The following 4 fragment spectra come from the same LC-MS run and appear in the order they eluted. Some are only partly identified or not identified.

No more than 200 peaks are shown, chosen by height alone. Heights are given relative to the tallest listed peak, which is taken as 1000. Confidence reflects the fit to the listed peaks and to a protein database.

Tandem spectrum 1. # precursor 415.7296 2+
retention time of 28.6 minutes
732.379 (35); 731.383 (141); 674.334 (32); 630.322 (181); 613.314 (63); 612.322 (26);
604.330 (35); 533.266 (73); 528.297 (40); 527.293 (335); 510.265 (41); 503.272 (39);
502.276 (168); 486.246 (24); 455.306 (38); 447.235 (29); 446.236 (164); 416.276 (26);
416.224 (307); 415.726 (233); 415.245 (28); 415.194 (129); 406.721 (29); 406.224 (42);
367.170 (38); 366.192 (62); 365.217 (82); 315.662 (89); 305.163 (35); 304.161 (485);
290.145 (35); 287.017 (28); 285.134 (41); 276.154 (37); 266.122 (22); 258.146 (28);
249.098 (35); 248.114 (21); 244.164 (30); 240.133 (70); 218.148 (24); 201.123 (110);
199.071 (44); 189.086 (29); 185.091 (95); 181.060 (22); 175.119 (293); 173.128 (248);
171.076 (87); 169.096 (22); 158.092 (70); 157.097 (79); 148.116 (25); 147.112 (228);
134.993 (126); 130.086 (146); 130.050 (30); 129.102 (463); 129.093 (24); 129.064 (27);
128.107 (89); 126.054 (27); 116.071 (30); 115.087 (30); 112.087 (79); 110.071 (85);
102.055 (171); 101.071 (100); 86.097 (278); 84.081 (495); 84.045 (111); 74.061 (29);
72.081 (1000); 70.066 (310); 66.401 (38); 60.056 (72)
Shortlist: {"VTQHFAK": "99%"}
Calculated mass: 829.4446 Da | Cleavages seen: 6 of 6 | Precursor neutral mass: 829.445 Da | Residues whose order the peaks leave open: none
Labelled peaks: 72.081 imm V, 74.061 imm T, 84.045 imm Q-NH3, 84.081 imm K-NH3, 101.071 imm Q, 110.071 imm H, 129.102 y1-H2O, 130.086 y1-NH3, 147.112 y1, 148.116 y1 M+1, 173.128 a2, 201.123 b2, 218.148 y2, 365.217 y3, 366.192 y6^2, 367.170 internal TQH, 415.726 parent^2, 502.276 y4, 613.314 b5, 731.383 y6, 732.379 y6 M+1

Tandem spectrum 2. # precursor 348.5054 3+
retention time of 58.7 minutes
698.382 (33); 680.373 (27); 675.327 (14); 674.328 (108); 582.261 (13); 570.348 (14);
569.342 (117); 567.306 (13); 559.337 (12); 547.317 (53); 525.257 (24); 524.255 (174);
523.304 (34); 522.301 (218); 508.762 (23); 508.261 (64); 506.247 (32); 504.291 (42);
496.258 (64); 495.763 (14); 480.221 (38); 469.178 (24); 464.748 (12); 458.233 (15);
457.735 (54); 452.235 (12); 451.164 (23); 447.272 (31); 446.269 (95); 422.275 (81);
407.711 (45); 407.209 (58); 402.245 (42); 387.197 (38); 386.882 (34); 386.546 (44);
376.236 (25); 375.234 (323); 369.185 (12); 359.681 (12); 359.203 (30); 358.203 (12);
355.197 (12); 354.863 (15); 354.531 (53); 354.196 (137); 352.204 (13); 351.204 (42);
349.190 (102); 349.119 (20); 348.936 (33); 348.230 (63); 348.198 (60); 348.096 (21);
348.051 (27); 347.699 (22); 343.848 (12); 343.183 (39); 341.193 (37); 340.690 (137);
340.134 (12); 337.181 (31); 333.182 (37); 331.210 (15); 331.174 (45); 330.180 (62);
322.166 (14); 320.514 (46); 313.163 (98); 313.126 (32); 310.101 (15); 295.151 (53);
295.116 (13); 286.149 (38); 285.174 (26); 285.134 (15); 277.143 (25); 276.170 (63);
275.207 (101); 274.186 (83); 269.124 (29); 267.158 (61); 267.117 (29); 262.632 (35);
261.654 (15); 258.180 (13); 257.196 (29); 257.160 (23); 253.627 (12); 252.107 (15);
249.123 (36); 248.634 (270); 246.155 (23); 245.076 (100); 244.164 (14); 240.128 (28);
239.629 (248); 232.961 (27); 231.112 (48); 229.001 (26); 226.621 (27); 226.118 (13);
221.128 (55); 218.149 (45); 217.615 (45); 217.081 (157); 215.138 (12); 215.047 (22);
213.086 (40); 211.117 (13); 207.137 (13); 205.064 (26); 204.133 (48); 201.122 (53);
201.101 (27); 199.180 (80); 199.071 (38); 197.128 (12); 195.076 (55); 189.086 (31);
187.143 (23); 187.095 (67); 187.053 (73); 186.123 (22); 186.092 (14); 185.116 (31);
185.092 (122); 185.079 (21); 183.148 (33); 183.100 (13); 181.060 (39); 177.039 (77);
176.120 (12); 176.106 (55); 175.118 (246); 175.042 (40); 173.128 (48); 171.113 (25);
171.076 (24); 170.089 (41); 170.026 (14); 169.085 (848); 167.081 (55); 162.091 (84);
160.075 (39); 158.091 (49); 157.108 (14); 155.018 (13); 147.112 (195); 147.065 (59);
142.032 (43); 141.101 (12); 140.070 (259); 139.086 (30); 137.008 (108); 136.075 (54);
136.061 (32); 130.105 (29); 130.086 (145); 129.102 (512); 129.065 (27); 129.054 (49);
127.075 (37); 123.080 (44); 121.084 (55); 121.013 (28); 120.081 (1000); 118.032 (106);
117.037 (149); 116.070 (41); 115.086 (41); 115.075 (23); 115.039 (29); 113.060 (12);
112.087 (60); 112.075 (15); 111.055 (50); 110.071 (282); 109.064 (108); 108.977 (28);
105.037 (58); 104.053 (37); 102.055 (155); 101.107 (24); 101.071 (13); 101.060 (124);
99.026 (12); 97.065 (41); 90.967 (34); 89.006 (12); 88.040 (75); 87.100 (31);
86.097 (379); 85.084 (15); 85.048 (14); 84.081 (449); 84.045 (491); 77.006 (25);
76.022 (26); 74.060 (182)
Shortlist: {"ETDEFFKK": "99%"}
Calculated mass: 1042.4971 Da | Cleavages seen: 7 of 7 | Precursor neutral mass: 1042.494 Da | Residues whose order the peaks leave open: none
Labelled peaks: 74.060 y1^2, 84.045 imm E-H2O, 84.081 imm K-NH3, 85.048 imm E-H2O M+1, 85.084 imm K-NH3 M+1, 88.040 imm D, 101.107 imm K, 102.055 a1, 120.081 imm F, 121.084 imm F M+1, 129.102 y1-H2O, 130.086 y1-NH3, 130.105 y1-H2O M+1, 147.112 y1, 213.086 b2-H2O, 257.196 y2-H2O, 258.180 y2-NH3, 275.207 y2, 285.174 y4^2, 340.690 y5-H2O^2, 341.193 y5-H2O^2 M+1, 407.209 y6^2, 407.711 y6^2 M+1, 422.275 y3, 457.735 y7^2, 458.233 y7^2 M+1, 569.342 y4, 570.348 y4 M+1, 680.373 y5-H2O, 698.382 y5
Probable second peptide in the scan: ERTHFTVR/3 at m/z 349.19, with 175.118 y1, 274.186 y2, 286.149 b2, 375.234 y3, 387.197 b3, 522.301 y4, 524.255 b4

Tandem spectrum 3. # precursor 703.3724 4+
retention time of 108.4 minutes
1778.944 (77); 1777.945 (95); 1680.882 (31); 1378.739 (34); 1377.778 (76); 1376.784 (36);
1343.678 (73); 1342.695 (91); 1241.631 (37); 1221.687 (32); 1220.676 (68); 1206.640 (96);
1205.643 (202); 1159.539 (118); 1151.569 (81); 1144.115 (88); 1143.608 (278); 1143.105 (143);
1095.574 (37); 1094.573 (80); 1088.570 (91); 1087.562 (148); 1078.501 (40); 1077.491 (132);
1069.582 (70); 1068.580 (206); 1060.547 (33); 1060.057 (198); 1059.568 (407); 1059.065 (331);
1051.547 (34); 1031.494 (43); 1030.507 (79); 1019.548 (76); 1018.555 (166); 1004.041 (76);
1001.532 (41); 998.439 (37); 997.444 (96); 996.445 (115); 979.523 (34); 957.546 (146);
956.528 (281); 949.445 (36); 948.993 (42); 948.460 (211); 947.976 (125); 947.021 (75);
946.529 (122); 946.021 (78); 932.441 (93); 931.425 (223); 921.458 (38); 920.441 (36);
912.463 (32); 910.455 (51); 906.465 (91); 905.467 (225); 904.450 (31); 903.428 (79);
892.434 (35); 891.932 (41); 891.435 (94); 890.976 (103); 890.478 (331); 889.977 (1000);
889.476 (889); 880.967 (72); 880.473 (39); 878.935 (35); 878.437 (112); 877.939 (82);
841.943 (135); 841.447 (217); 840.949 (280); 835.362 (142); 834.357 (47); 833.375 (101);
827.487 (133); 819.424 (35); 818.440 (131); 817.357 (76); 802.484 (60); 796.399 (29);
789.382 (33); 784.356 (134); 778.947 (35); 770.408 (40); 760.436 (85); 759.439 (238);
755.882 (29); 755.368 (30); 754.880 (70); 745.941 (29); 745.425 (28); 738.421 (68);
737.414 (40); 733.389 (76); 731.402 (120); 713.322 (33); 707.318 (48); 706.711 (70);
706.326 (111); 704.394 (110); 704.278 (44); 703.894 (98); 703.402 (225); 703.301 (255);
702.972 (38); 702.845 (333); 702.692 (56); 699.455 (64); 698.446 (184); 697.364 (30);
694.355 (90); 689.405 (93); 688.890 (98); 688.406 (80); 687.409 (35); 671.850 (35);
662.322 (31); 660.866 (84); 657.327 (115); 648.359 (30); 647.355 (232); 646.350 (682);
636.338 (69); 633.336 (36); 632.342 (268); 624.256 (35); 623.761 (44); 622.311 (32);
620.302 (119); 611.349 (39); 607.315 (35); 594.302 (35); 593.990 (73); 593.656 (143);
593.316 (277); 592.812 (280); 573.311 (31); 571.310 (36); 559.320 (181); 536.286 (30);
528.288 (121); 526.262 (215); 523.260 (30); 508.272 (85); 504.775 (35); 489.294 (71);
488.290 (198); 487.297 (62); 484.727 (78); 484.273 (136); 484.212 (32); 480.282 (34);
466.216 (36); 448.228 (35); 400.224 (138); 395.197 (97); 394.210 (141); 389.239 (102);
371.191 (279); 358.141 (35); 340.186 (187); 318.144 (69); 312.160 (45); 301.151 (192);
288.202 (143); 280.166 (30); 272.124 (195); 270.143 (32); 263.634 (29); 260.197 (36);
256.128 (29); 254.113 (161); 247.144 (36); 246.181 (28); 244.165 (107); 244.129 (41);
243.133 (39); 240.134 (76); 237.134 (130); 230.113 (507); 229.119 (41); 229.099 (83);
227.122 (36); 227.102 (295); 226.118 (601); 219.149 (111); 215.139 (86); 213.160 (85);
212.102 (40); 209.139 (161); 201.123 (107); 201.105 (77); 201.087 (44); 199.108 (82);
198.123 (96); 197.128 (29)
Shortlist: {"SAAAPQPAPELPPLQHHGQLLEQPQR": "99%"}
Calculated mass: 2809.4624 Da | Cleavages seen: 15 of 25 | Organism: Macaca mulatta | Precursor neutral mass: 2809.460 Da | Residues whose order the peaks leave open: S1-A3, P5-Q6, P9-E10, P13-Q15, G18-L20, P24-R26
Labelled peaks: 212.102 b3-H2O, 230.113 b3, 240.134 internal AAP, 301.151 b4, 340.186 internal PEL, 371.191 internal LEQ, 394.210 internal APQP, 400.224 y3, 484.273 internal QLLE, 508.272 internal PAPEL, 526.262 b6, 528.288 y4, 573.311 internal PPLQH, 620.302 internal PQPAPE, 657.327 y5, 671.850 y11^2, 694.355 b8, 770.408 y6, 840.949 y14^2, 841.447 y14^2 M+1, 841.943 y14^2 M+2, 880.473 y15-H2O^2, 880.967 y15-NH3^2, 889.476 y15^2, 889.977 y15^2 M+1, 890.478 y15^2 M+2, 890.976 y15^2 M+3, 903.428 b10-NH3, 920.441 b10, 946.021 y16^2, 946.529 y16^2 M+1, 1001.532 y17-H2O^2, 1051.547 y9-NH3, 1059.065 y18^2, 1059.568 y18^2 M+1, 1068.580 y9, 1069.582 y9 M+1, 1094.573 y19^2, 1143.105 y20^2, 1143.608 y20^2 M+1, 1144.115 y20^2 M+2, 1205.643 y10, 1206.640 y10 M+1, 1342.695 y11, 1680.882 y14, 1777.945 y15, 1778.944 y15 M+1

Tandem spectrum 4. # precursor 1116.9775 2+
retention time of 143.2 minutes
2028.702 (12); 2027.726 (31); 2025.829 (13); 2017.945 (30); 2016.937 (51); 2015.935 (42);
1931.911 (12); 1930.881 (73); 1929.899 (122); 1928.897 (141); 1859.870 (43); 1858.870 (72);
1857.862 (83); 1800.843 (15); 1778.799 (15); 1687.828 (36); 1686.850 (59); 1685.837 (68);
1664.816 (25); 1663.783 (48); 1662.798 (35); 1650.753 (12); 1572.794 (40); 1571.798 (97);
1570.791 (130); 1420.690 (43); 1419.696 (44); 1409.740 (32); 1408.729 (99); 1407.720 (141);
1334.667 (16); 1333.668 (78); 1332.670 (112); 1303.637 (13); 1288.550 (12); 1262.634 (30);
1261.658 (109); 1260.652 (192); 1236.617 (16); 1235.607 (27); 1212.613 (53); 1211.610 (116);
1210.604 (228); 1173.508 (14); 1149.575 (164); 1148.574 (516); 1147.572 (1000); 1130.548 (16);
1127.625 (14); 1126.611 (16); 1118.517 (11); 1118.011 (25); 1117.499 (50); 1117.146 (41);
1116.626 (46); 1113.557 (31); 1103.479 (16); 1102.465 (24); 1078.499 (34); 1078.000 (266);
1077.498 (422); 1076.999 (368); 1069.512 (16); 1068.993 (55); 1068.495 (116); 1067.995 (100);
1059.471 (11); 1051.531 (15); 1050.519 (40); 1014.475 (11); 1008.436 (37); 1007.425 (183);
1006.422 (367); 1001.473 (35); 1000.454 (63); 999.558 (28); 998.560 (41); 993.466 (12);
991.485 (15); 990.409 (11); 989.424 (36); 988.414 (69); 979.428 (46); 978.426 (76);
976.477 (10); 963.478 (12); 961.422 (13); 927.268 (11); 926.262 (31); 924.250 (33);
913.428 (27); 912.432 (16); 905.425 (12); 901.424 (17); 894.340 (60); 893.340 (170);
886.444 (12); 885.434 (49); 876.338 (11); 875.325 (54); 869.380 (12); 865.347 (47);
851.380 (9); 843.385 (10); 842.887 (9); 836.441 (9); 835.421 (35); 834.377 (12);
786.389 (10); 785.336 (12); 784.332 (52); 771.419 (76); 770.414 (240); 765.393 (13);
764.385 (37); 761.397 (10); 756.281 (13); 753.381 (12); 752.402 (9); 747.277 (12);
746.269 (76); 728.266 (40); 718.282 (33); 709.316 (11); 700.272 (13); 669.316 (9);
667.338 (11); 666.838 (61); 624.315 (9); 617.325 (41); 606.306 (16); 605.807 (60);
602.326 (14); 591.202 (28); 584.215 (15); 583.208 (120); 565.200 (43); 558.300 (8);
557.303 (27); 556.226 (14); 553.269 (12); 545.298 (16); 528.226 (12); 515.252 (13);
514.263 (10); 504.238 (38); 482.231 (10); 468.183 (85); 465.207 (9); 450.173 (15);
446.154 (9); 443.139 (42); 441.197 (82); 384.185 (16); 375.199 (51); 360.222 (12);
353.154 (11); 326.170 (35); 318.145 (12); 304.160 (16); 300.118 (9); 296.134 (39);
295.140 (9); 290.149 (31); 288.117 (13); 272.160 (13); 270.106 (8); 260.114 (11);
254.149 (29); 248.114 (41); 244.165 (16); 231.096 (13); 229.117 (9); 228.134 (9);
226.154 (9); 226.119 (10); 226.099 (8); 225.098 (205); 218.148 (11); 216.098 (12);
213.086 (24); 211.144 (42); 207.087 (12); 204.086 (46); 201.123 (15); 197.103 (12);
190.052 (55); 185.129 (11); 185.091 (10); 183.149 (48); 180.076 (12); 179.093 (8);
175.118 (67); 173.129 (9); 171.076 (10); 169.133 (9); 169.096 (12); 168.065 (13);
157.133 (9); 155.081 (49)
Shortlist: {"HS[+79.9663]AGDDYFIPSQAFLEAER": "80%", "HSAGDDYFIPS[+79.9663]QAFLEAER": "10%"}
Too few site-determining ions to place the modification firmly.
Precursor neutral mass: 2231.940 Da
Labelled peaks (best match): 175.118 y1, 207.087 b2-H3PO4, 304.160 y2, 375.199 y3, 384.185 internal PSQA, 450.173 b5-H3PO4, 504.238 y4, 565.200 b6-H3PO4, 617.325 y5, 728.266 b7-H3PO4, 764.385 y6, 765.393 y6 M+1, 835.421 y7, 875.325 b8-H3PO4, 963.478 y8, 988.414 b9-H3PO4, 989.424 b9-H3PO4 M+1, 1050.519 y9, 1051.531 y9 M+1, 1067.995 parent-H3PO4^2, 1068.495 parent-H3PO4^2 M+1, 1068.993 parent-H3PO4^2 M+2, 1130.548 y10-NH3, 1147.572 y10, 1148.574 y10 M+1, 1149.575 y10 M+2, 1260.652 y11, 1261.658 y11 M+1, 1407.720 y12, 1408.729 y12 M+1, 1409.740 y12 M+2, 1570.791 y13, 1571.798 y13 M+1, 1572.794 y13 M+2, 1800.843 y15, 1857.862 y16, 1858.870 y16 M+1, 1859.870 y16 M+2, 1928.897 y17, 1929.899 y17 M+1

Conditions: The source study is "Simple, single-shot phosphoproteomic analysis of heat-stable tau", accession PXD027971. The study covers Macaca mulatta and Rattus norvegicus. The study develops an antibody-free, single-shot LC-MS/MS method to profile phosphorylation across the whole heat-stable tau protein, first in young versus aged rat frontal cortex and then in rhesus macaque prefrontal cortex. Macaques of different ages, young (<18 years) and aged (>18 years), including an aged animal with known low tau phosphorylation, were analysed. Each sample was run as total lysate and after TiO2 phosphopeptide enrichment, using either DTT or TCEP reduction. The sample: material: dorsolateral prefrontal cortex; time: 25.3 years of age; age group: aged; extract: heat-stable fraction, total lysate (unenriched). Enzymatic digestion was performed using trypsin. MS/MS acquired on Q Exactive.